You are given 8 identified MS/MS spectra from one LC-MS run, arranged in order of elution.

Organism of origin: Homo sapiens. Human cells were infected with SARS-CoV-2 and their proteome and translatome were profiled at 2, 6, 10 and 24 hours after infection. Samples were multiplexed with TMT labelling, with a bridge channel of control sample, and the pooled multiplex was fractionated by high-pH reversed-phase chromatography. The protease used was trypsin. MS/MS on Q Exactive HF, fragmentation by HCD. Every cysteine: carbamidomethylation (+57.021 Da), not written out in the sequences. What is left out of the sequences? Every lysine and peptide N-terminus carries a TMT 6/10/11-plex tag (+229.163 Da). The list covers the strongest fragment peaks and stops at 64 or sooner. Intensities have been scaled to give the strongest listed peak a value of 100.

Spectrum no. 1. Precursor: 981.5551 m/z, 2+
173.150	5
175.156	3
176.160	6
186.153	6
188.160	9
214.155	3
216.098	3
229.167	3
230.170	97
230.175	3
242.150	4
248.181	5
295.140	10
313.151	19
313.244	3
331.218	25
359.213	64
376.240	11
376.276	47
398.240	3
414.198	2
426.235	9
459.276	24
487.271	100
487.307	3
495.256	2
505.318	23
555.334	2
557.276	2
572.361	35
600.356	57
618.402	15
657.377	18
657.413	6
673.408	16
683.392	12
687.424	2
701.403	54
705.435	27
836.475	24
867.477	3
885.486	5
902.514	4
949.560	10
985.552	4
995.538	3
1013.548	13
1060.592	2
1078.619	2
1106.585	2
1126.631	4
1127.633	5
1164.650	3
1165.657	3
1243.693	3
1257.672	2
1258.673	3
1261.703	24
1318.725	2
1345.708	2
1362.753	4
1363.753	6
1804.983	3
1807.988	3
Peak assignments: 376.276 (y1) | 505.318 (y2) | 618.402 (y3) | 705.435 (y4) | 836.475 (y5) | 949.560 (y6) | 1164.650 (y8) | 1261.703 (y9) | 1362.753 (y10) | 359.213 (b1) | 487.271 (b2) | 600.356 (b3) | 701.403 (b4) | 885.486 (b6) | 1013.548 (b7) | 1126.631 (b8) | 1257.672 (b9) | 487.307 (y2-H2O) | 687.424 (y4-H2O) | 1060.592 (y7-NH3) | 1243.693 (y9-H2O) | 683.392 (b4-H2O) | 867.477 (b6-H2O) | 995.538 (b7-H2O) | 331.218 (a1) | 459.276 (a2) | 572.361 (a3) | 673.408 (a4) | 985.552 (a7) | 214.155 (int(QL-CO)) | 216.098 (int(SQ)) | 242.150 (int(QL)) | 295.140 (int(PSQ-H2O)) | 313.151 (int(PSQ)) | 414.198 (int(TPSQ)) | 426.235 (int(PSQI)) | 557.276 (int(PSQIM)) | 230.170 (cleaved tag) | 1127.633 (b8 isotope) | 1165.657 (y8 isotope) | 1258.673 (b9 isotope) | 1363.753 (y10 isotope)
Potential peptides:
1) EQLTPSQIMSLEK, 0.99

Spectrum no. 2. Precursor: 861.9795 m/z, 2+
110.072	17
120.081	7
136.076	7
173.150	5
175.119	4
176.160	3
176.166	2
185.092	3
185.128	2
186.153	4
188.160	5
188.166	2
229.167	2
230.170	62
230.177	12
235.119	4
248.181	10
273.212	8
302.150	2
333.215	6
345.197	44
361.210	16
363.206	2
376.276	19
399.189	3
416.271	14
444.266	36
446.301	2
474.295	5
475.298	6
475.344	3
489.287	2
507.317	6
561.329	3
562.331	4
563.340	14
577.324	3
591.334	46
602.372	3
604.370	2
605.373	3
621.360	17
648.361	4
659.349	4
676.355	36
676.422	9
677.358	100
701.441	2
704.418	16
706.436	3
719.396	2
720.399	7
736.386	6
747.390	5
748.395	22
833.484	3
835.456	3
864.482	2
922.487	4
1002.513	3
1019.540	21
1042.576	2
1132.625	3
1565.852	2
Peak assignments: 376.276 (y1) | 507.317 (y2) | 621.360 (y3) | 736.386 (y4) | 835.456 (y5) | 922.487 (y6) | 1019.540 (y7) | 1132.625 (y8) | 345.197 (b1) | 444.266 (b2) | 591.334 (b3) | 704.418 (b4) | 1002.513 (y7-NH3) | 416.271 (a2) | 563.340 (a3) | 676.422 (a4) | 399.189 (int(PSVD)) | 120.081 (immonium F) | 230.170 (cleaved tag)
Potential peptides:
1) DVFLPSVDNMK, 0.99

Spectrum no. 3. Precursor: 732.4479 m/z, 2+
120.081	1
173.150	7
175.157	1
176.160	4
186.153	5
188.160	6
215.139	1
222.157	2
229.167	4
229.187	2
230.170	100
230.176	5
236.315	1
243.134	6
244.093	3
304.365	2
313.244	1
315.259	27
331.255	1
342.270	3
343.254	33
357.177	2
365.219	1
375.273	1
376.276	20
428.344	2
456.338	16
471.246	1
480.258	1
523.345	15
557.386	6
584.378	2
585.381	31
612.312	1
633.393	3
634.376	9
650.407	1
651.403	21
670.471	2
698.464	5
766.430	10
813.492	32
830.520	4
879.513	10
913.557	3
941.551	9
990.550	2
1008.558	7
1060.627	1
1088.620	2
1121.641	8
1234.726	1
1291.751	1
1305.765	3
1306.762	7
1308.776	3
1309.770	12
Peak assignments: 376.276 (y1) | 523.345 (y2) | 651.403 (y3) | 766.430 (y4) | 879.513 (y5) | 1008.558 (y6) | 1121.641 (y7) | 343.254 (b1) | 456.338 (b2) | 585.381 (b3) | 698.464 (b4) | 813.492 (b5) | 941.551 (b6) | 1088.620 (b7) | 633.393 (y3-H2O) | 634.376 (y3-NH3) | 990.550 (y6-H2O) | 315.259 (a1) | 428.344 (a2) | 557.386 (a3) | 670.471 (a4) | 913.557 (a6) | 1060.627 (a7) | 215.139 (int(LE-CO)) | 243.134 (int(LE)) | 244.093 (int(DQ)) | 357.177 (int(LDQ)) | 471.246 (int(LELD)) | 120.081 (immonium F) | 230.170 (cleaved tag)
Potential peptides:
1) ILELDQFK, 0.99

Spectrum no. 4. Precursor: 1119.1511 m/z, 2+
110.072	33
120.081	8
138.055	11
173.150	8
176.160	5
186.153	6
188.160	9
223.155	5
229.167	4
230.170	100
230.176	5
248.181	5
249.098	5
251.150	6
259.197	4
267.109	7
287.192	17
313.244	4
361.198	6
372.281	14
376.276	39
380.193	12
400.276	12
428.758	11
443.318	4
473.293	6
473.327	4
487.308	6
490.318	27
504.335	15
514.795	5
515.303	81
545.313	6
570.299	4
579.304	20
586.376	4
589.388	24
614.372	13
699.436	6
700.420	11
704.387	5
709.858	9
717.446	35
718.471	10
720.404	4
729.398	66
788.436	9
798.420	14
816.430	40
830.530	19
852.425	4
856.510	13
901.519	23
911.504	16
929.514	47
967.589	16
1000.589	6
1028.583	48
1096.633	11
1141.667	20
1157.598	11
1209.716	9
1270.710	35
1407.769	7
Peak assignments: 376.276 (y1) | 490.318 (y2) | 589.388 (y3) | 717.446 (y4) | 830.530 (y5) | 967.589 (y6) | 1096.633 (y7) | 1209.716 (y8) | 287.192 (b1) | 400.276 (b2) | 515.303 (b3) | 614.372 (b4) | 729.398 (b5) | 816.430 (b6) | 929.514 (b7) | 1028.583 (b8) | 1141.667 (b9) | 1270.710 (b10) | 1407.769 (b11) | 704.387 (b11 2+) | 473.293 (y2-NH3) | 699.436 (y4-H2O) | 700.420 (y4-NH3) | 798.420 (b6-H2O) | 911.504 (b7-H2O) | 259.197 (a1) | 372.281 (a2) | 487.308 (a3) | 586.376 (a4) | 788.436 (a6) | 901.519 (a7) | 1000.589 (a8) | 223.155 (int(HI-CO)) | 249.098 (int(EH-H2O)) | 251.150 (int(HI)) | 267.109 (int(EH)) | 380.193 (int(IEH)) | 110.072 (immonium H) | 230.170 (cleaved tag)
Potential peptides:
1) GLDVDSLVIEHIQVNK, 0.99

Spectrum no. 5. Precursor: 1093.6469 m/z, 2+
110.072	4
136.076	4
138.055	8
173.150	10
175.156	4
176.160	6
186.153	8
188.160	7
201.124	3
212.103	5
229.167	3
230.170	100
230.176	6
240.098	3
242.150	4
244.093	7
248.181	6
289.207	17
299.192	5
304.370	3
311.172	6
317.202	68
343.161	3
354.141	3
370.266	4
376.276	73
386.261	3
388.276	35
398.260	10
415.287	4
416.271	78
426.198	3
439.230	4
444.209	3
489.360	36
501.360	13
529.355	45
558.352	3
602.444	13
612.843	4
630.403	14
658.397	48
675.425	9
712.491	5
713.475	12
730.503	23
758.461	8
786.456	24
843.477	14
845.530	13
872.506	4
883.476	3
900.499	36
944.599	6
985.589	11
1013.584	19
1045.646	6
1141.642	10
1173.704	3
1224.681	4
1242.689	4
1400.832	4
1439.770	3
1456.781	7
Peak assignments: 376.276 (y1) | 489.360 (y2) | 602.444 (y3) | 730.503 (y4) | 845.530 (y5) | 944.599 (y6) | 1045.646 (y7) | 1173.704 (y8) | 1400.832 (y11) | 317.202 (b1) | 416.271 (b2) | 529.355 (b3) | 658.397 (b4) | 786.456 (b5) | 843.477 (b6) | 900.499 (b7) | 1013.584 (b8) | 1141.642 (b9) | 1242.689 (b10) | 1456.781 (b12) | 712.491 (y4-H2O) | 713.475 (y4-NH3) | 398.260 (b2-H2O) | 883.476 (b7-NH3) | 1224.681 (b10-H2O) | 1439.770 (b12-NH3) | 289.207 (a1) | 388.276 (a2) | 501.360 (a3) | 630.403 (a4) | 758.461 (a5) | 872.506 (a7) | 985.589 (a8) | 201.124 (int(TV)) | 242.150 (int(IQ)) | 244.093 (int(DQ)) | 343.161 (int(VDQ)) | 444.209 (int(QTVD)) | 230.170 (cleaved tag)
Potential peptides:
1) SVIEQGGIQTVDQLIK, 0.99

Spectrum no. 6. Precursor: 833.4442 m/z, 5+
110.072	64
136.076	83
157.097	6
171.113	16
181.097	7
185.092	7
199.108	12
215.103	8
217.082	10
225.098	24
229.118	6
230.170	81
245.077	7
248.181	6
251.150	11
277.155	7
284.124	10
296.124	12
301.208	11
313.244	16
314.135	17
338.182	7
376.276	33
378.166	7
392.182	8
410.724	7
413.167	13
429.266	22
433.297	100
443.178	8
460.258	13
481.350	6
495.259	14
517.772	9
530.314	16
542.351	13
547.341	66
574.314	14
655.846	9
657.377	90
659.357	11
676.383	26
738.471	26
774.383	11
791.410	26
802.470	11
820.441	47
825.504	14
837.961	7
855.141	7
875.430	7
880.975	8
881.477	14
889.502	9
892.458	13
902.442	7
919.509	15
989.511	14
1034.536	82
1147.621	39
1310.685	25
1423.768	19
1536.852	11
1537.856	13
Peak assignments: 376.276 (y1) | 433.297 (y2) | 547.341 (y3) | 676.383 (y4) | 791.410 (y5) | 892.458 (y6) | 989.511 (y7) | 495.259 (y7 2+) | 301.208 (b1) | 429.266 (b2) | 542.351 (b3) | 657.377 (b4) | 820.441 (b5) | 919.509 (b6) | 1034.536 (b7) | 1147.621 (b8) | 1310.685 (b9) | 1423.768 (b10) | 1536.852 (b11) | 880.975 (b13 2+) | 530.314 (y3-NH3) | 659.357 (y4-NH3) | 774.383 (y5-NH3) | 875.430 (y6-NH3) | 157.097 (int(SP-CO)) | 171.113 (int(PT-CO)) | 181.097 (int(PT-H2O)) | 185.092 (int(SP)) | 199.108 (int(PT)) | 215.103 (int(VD)) | 217.082 (int(TD)) | 225.098 (int(HS)) | 229.118 (int(LD)) | 245.077 (int(DE)) | 251.150 (int(IH)) | 277.155 (int(LY)) | 284.124 (int(PGE)) | 296.124 (int(PTD-H2O)) | 314.135 (int(PTD)) | 338.182 (int(IHS)) | 378.166 (int(DYV)) | 392.182 (int(LDY)) | 413.167 (int(PGEE)) | 443.178 (int(PTDE)) | 802.470 (int(PM[Oxidation]SLK)) | 110.072 (immonium H) | 136.076 (immonium Y) | 230.170 (cleaved tag) | 881.477 (b13 2+ isotope) | 1537.856 (b11 isotope)
Potential peptides:
1) AQLDYVDLYLIHSPM[Oxidation]SLKPGEELSPTDENGK, 0.98

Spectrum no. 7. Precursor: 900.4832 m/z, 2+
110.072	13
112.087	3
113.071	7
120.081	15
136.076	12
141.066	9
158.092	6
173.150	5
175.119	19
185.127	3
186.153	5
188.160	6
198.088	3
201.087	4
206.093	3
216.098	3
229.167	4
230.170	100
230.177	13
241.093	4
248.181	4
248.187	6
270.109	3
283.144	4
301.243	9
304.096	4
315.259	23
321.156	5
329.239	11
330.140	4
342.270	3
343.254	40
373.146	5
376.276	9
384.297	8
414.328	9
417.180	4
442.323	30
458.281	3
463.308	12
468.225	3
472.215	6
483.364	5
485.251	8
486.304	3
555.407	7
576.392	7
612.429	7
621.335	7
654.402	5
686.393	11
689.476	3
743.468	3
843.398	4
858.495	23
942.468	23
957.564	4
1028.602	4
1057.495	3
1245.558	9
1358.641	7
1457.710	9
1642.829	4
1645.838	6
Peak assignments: 175.119 (y1) | 485.251 (y3) | 843.398 (y7) | 942.468 (y8) | 1057.495 (y9) | 1245.558 (y11) | 1358.641 (y12) | 1457.710 (y13) | 343.254 (b1) | 442.323 (b2) | 555.407 (b3) | 612.429 (b4) | 743.468 (b5) | 858.495 (b6) | 957.564 (b7) | 1028.602 (b8) | 158.092 (y1-NH3) | 321.156 (y2-NH3) | 468.225 (y3-NH3) | 315.259 (a1) | 414.328 (a2) | 304.096 (int(GMD)) | 417.180 (int(IGMD)) | 112.087 (immonium R-NH3) | 120.081 (immonium F) | 136.076 (immonium Y) | 230.170 (cleaved tag)
Potential peptides:
1) IVIGMDVAASEFYR, 0.99

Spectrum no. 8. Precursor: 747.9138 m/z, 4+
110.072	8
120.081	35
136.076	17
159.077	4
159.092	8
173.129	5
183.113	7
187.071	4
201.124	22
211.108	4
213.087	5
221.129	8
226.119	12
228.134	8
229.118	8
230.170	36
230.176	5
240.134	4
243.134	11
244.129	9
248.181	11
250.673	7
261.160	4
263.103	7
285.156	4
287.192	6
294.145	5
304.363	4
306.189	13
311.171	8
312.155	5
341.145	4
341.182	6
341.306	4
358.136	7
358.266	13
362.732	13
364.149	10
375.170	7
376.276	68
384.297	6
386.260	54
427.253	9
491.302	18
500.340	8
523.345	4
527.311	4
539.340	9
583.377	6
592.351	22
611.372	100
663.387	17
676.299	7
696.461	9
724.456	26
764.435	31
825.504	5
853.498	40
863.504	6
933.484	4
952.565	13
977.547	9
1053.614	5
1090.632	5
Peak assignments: 376.276 (y1) | 491.302 (y2) | 592.351 (y3) | 663.387 (y4) | 764.435 (y5) | 863.504 (y6) | 977.547 (y7) | 1090.632 (y8) | 287.192 (b1) | 386.260 (b2) | 611.372 (b4) | 724.456 (b5) | 853.498 (b6) | 952.565 (b7) | 1053.614 (b8) | 358.266 (a2) | 583.377 (a4) | 696.461 (a5) | 825.504 (a6) | 159.077 (int(DA-CO)) | 173.129 (int(VT-CO)) | 183.113 (int(VT-H2O)) | 187.071 (int(DA)) | 201.124 (int(VT)) | 211.108 (int(EV-H2O)) | 226.119 (int(PQ)) | 228.134 (int(LN)) | 229.118 (int(EV)) | 243.134 (int(IE)) | 263.103 (int(FD)) | 285.156 (int(NGI)) | 358.136 (int(DANG)) | 364.149 (int(TFD)) | 120.081 (immonium F) | 230.170 (cleaved tag)
Potential peptides:
1) GVPQIEVTFDIDANGILNVTATDK, 0.99